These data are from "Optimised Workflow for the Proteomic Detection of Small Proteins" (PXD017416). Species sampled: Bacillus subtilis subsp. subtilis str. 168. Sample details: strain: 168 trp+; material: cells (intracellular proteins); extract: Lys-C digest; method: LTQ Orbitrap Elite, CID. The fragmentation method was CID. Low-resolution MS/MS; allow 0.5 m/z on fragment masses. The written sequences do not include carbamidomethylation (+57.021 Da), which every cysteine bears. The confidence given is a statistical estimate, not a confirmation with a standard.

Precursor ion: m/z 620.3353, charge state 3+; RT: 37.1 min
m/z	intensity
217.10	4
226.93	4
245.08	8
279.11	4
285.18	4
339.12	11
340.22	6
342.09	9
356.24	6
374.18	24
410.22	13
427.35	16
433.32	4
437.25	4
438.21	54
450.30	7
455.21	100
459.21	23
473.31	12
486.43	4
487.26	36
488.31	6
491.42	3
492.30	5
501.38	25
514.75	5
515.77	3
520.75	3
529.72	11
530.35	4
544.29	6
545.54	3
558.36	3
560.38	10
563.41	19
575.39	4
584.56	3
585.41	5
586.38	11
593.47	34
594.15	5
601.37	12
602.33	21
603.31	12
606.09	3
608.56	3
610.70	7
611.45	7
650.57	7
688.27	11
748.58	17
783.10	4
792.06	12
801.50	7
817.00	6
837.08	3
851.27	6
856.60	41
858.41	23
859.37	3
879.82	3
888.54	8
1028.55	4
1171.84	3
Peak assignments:
560.38 y5
688.27 y6 +K
801.50 y7 +I
858.41 y8 +G
1028.55 y10 +GI
514.75 y10++
558.36 y11++ +S
888.54 b8
501.38 b9++ +I
529.72 b10++ +G
1171.84 b11 +I
586.38 b11++
650.57 b12++ +K
748.58 b14++ +PV
792.06 b15++ +S
856.60 b16++ +E
859.37 y8 iso1
Plausible peptides:
- IRFPETSGIGIKPVSEE (99%)
Modifications: none; Calculated monoisotopic mass: 1857.9836 Da; Mass error: +0.2 ppm; Intensity explained: 27%; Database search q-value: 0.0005; Protein: Isocitrate dehydrogenase [NADP] (icd, P39126); Location: 179-195; Taxon: Bacillus subtilis; Measured neutral mass: 1857.984 Da; Order not shown by the fragments: I1-T6, P13-V14